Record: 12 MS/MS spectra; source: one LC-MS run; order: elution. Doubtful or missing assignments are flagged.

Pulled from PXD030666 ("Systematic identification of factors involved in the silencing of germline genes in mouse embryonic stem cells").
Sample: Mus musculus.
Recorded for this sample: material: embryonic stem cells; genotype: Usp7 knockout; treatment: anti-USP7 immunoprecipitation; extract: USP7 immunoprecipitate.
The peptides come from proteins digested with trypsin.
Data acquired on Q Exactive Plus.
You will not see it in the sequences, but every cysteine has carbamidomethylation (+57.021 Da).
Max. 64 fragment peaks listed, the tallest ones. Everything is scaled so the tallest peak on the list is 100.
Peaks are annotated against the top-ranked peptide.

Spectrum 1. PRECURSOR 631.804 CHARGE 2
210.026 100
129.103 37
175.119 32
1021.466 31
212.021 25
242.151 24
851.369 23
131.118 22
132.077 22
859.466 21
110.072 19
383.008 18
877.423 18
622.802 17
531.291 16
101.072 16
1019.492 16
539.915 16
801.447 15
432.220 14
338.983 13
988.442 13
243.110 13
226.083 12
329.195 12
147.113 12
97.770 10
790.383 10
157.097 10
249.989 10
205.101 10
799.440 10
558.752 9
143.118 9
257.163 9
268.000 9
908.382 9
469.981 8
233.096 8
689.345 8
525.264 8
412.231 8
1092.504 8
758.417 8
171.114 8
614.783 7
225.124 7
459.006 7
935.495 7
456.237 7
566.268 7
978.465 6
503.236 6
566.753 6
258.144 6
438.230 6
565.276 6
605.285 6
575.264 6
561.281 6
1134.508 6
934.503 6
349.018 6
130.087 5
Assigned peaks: [(101.072, "imm(Q)"), (110.072, "imm(H)"), (129.103, "y1-H2O+"), (130.087, "y1-NH3+"), (147.113, "y1+"), (225.124, "b2-NH3+"), (242.151, "b2+"), (257.163, "y2-H2O+"), (258.144, "y2-NH3+"), (412.231, "y3+"), (558.752, "b9++"), (566.268, "y9-H2O++"), (566.753, "y9-NH3++"), (575.264, "y9++"), (622.802, "precursor-H2O++"), (851.369, "b7+"), (908.382, "y7+"), (988.442, "b8+"), (1021.466, "y8+")]
Interpretation: LQLEETDHQK + a sodium ion in place of a proton (+21.982 Da) (site open) (90%)

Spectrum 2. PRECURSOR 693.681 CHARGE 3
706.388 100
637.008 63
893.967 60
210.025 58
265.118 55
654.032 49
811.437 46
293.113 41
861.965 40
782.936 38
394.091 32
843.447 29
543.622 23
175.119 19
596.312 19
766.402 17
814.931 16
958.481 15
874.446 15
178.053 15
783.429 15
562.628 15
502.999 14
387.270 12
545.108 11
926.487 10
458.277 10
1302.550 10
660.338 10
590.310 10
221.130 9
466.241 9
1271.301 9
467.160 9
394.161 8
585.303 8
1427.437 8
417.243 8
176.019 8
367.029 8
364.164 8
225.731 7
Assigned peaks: [(175.119, "y1+"), (265.118, "a2+"), (293.113, "b2+"), (387.270, "y3+"), (394.161, "b3+"), (562.628, "y17+++"), (596.312, "y18+++"), (766.402, "y15++"), (782.936, "y16-CH4SO++"), (811.437, "y17-CH4SO++"), (814.931, "y16++"), (843.447, "y17++"), (861.965, "y18-CH4SO++"), (874.446, "y8+"), (893.967, "y18++"), (926.487, "y19-CH4SO++"), (958.481, "y19++")]
Interpretation: YETGPGGTSR(me)GKPAM(ox)GDVLR (25%); YETGPGGTSRGK(me)PAM(ox)GDVLR (15%); other (60%)
Same sequence; the site is what is uncertain.

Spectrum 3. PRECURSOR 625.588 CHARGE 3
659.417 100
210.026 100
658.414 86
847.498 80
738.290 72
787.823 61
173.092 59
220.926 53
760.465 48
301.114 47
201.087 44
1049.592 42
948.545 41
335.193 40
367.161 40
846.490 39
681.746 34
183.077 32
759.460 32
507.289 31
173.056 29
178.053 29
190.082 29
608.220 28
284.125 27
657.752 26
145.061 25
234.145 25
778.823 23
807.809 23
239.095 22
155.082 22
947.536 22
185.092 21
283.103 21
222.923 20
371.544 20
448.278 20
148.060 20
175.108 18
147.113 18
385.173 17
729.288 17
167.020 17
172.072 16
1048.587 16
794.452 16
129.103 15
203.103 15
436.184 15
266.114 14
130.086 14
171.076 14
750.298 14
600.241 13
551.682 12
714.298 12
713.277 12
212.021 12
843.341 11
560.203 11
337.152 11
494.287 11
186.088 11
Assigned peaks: [(145.061, "a2+"), (148.060, "y1+"), (173.056, "b2+"), (283.103, "b3-H2O+"), (301.114, "b3+"), (681.746, "y11++"), (729.288, "y12-H2O++"), (738.290, "y12++"), (750.298, "b13++"), (778.823, "y13-H2O++"), (787.823, "y13++"), (807.809, "b14++"), (843.341, "y14-NH3++")]
Interpretation: DGQVINETSQHHDDLE with a calcium ion in place of two protons (+37.947 Da); the site is not settled (40%); other (60%)

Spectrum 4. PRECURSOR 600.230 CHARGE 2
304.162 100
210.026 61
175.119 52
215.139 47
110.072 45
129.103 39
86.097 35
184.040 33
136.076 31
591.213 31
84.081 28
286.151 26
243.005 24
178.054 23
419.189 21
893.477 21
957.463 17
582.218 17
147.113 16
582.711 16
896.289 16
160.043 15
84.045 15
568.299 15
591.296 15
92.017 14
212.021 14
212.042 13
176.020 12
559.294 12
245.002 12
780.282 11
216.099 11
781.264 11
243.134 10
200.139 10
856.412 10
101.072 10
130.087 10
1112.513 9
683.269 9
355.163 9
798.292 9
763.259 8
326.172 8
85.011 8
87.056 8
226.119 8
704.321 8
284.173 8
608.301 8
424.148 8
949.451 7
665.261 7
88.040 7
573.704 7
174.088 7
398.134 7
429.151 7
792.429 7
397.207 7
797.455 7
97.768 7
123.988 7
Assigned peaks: [(84.045, "imm(E-H2O)"), (86.097, "imm(L/I)"), (87.056, "a1+"), (88.040, "imm(D)"), (175.119, "y1+"), (200.139, "a2+"), (286.151, "y2-H2O+"), (304.162, "y2+"), (419.189, "y3+"), (429.151, "y7++"), (704.321, "y6+"), (763.259, "b7-H2O+"), (781.264, "b7+"), (896.289, "b8+")]
Interpretation: NLDDGIDDER + a calcium ion in place of two protons (+37.947 Da) (site open) (90%)

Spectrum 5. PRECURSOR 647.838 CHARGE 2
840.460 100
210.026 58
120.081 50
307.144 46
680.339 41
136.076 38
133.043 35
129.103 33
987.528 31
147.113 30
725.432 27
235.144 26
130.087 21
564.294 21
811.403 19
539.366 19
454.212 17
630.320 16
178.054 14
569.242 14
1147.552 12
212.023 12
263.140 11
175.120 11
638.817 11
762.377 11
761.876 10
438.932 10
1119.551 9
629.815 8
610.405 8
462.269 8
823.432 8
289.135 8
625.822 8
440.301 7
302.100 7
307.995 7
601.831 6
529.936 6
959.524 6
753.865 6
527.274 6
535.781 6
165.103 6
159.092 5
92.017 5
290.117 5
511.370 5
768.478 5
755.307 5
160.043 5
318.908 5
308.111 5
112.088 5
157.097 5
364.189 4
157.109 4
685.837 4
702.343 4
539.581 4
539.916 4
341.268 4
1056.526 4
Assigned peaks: [(112.088, "imm(R-NH3)"), (120.081, "imm(F)"), (129.103, "y1-H2O+"), (130.087, "y1-NH3+"), (133.043, "imm(C(cam))"), (147.113, "y1+"), (289.135, "y2-H2O+"), (290.117, "y2-NH3+"), (302.100, "int. ADD"), (307.144, "y2+"), (341.268, "a3+"), (440.301, "b4+"), (454.212, "y3+"), (511.370, "a5+"), (539.366, "b5+"), (569.242, "y4+"), (610.405, "b6+"), (638.817, "precursor-NH3++"), (725.432, "b7+"), (755.307, "y6+"), (823.432, "b8-NH3+"), (840.460, "b8+"), (987.528, "b9+"), (1119.551, "y10-H2O+"), (1147.552, "b10+")]
Interpretation: RVIAVADDFCK picked at isotope +1 (99%)

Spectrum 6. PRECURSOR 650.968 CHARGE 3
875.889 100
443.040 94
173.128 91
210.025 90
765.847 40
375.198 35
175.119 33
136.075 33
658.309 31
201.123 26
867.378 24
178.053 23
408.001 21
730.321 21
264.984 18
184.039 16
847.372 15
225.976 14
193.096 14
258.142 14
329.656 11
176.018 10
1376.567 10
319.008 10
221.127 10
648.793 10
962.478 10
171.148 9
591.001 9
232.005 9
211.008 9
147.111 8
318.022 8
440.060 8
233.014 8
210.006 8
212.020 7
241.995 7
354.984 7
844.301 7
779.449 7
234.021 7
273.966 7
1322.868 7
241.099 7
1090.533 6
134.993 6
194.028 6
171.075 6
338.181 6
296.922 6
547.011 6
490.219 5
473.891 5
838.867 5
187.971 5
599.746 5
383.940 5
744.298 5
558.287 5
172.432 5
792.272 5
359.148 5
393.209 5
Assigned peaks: nothing assigned
Interpretation: unidentified

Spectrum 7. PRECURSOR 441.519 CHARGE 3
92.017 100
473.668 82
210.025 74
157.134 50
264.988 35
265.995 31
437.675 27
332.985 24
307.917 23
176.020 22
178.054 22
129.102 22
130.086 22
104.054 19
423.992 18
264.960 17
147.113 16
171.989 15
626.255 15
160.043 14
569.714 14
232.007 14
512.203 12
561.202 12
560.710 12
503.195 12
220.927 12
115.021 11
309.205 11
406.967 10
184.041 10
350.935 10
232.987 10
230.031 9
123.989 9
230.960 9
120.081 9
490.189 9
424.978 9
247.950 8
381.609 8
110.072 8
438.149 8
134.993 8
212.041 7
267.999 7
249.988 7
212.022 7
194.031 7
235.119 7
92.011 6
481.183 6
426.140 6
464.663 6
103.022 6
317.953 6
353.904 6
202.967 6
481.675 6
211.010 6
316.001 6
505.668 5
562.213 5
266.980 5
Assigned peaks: [(104.054, "imm(M)"), (120.081, "imm(F)"), (129.102, "y1-H2O+"), (130.086, "y1-NH3+"), (147.113, "y1+"), (157.134, "a2+"), (503.195, "y8-H2O++"), (512.203, "y8++"), (560.710, "y9-H2O++"), (561.202, "y9-NH3++"), (569.714, "y9++"), (626.255, "y10++")]
Interpretation: ALDTMNFDVMK with a calcium ion in place of two protons (+37.947 Da); the site is not settled (40%); other (60%)

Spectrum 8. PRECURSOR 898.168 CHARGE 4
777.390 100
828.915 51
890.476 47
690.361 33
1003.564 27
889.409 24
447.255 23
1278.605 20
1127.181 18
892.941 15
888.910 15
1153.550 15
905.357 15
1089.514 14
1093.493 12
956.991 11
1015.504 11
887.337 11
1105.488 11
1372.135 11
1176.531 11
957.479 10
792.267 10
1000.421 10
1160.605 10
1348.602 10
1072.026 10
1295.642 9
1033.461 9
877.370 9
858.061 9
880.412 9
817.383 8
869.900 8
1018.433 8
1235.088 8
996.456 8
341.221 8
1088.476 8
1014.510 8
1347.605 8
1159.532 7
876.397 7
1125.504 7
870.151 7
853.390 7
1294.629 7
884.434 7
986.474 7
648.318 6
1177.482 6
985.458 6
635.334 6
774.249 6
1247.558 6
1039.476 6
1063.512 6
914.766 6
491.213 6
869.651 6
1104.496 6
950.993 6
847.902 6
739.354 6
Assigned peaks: [(491.213, "int. PTYE"), (828.915, "y13++"), (869.651, "y27++++"), (869.900, "y27++++ 13C"), (870.151, "y27++++ 13C2"), (884.434, "y14-NH3++"), (892.941, "y14++"), (914.766, "y21+++"), (956.991, "y15++"), (1014.510, "y16++"), (1015.504, "y8+"), (1033.461, "b8+"), (1063.512, "y17-NH3++"), (1072.026, "y17++"), (1088.476, "b17-NH3++"), (1153.550, "y18++"), (1235.088, "y19++"), (1278.605, "y20++")]
Interpretation: IPTYEDQWSYYDDKQPYQPRPFENQQPR picked at isotope +1 (90%)

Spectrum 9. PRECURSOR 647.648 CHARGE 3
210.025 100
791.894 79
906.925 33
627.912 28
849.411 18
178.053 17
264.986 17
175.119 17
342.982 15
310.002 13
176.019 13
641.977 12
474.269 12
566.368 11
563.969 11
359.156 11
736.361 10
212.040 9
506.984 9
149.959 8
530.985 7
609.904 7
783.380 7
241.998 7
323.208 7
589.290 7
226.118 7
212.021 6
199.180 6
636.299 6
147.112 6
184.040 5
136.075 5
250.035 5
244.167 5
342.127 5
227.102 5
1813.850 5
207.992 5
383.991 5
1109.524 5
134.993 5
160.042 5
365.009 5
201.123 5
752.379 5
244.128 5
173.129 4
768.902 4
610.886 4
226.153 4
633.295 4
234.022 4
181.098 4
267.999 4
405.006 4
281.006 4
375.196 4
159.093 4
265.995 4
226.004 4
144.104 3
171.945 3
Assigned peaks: nothing assigned
Interpretation: no confident match

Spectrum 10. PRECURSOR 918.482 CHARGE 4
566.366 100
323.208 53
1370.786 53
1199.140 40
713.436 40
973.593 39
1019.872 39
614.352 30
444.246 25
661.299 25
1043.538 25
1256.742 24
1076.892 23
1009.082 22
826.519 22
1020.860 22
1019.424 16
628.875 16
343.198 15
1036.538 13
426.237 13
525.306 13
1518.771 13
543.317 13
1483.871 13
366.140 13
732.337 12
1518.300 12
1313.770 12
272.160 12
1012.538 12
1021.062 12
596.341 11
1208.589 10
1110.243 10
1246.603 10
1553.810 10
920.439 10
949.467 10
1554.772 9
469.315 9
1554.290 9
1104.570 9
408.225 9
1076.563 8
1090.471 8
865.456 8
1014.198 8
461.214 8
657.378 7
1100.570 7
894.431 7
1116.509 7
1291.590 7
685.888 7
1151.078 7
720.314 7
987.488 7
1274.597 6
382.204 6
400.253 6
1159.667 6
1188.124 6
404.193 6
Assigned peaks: nothing assigned
Interpretation: unidentified

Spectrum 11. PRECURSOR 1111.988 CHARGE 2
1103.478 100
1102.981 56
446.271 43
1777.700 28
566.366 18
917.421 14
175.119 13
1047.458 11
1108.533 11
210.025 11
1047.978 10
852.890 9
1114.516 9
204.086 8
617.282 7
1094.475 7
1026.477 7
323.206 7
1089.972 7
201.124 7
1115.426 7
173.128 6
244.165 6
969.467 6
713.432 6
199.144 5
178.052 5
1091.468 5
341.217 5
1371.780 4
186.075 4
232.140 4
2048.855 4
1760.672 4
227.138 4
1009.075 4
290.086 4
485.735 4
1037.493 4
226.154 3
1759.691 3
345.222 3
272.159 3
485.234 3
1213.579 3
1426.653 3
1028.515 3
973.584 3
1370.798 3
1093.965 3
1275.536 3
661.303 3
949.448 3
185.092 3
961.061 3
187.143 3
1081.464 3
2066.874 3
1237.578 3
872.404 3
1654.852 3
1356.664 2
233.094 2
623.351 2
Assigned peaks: nothing assigned
Interpretation: unassigned

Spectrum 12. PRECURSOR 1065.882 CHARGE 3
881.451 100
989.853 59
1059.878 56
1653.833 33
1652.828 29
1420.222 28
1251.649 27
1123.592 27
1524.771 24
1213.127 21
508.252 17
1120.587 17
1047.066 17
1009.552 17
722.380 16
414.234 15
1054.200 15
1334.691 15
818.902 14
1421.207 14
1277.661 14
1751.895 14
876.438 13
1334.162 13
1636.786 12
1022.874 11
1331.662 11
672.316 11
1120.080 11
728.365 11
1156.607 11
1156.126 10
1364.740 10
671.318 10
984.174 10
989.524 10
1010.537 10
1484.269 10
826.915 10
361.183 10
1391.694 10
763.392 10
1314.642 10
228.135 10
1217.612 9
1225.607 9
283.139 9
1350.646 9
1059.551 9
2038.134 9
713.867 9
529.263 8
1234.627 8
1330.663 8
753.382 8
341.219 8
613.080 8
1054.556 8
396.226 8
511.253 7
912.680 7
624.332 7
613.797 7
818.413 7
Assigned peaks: [(228.135, "int. LN"), (341.219, "int. LNL"), (361.183, "y3+"), (396.226, "b4-H2O+"), (414.234, "b4+"), (508.252, "y4+"), (511.253, "b5-H2O+"), (529.263, "b5+"), (624.332, "b6-H2O+"), (671.318, "y5+"), (713.867, "b13-H2O++"), (753.382, "b7-H2O+"), (763.392, "b14-H2O++"), (818.413, "y13-NH3++"), (826.915, "y13++"), (876.438, "y14++"), (881.451, "y7+"), (1009.552, "y8+"), (1059.878, "precursor-H2O+++"), (1120.080, "y18++"), (1120.587, "y18++ 13C"), (1123.592, "y9+"), (1213.127, "y20++"), (1217.612, "b11+"), (1234.627, "y10-NH3+"), (1251.649, "y10+"), (1277.661, "y21++"), (1314.642, "b12-NH3+"), (1331.662, "b12+"), (1364.740, "y11+"), (1391.694, "y23++"), (1420.222, "y24++"), (1484.269, "y25++"), (1524.771, "y12+"), (1652.828, "y13+"), (1653.833, "b15-H2O+"), (1751.895, "y14+")]
Interpretation: EVKGDLEN(deam)AFLNLVQCIQNKPLYFADR (50%); EVKGDLENAFLN(deam)LVQCIQNKPLYFADR (30%); other (20%)
Same sequence; the site is what is uncertain.